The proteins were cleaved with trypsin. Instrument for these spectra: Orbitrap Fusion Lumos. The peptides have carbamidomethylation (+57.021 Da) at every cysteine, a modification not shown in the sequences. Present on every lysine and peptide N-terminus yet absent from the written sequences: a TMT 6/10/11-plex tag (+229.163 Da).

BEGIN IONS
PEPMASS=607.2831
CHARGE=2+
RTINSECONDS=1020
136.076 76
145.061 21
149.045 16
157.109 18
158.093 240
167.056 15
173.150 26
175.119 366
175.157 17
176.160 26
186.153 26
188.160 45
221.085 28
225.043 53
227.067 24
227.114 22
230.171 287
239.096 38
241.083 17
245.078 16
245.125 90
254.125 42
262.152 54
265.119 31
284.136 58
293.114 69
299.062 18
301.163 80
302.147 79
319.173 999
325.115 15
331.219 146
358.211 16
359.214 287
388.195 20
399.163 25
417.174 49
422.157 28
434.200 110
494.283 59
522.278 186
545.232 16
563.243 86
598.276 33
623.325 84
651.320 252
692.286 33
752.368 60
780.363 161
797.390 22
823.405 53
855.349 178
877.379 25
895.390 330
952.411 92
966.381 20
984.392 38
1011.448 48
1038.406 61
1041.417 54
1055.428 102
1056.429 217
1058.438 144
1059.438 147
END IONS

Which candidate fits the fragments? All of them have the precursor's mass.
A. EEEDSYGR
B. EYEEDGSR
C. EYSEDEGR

Answer: B

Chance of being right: 0.99
Fragment assignments: 136.076 imm. Y, 145.061 int GS, 157.109 y_1-H2O, 158.093 y_1-NH3, 175.119 y_1, 227.067 int ED-H2O, 230.171 intact tag, 245.078 int ED, 245.125 y_2-NH3, 262.152 y_2, 265.119 int YE-CO, 293.114 int YE, 301.163 y_3-H2O, 302.147 y_3-NH3, 319.173 y_3, 331.219 a_1, 359.214 b_1, 417.174 y_4-NH3, 422.157 int YEE, 434.200 y_4, 494.283 a_2, 522.278 b_2, 545.232 y_5-H2O, 563.243 y_5, 598.276 prec-H2O²⁺, 623.325 a_3, 651.320 b_3, 692.286 y_6, 752.368 a_4, 780.363 b_4, 855.349 y_7, 877.379 b_5-H2O, 895.390 b_5, 952.411 b_6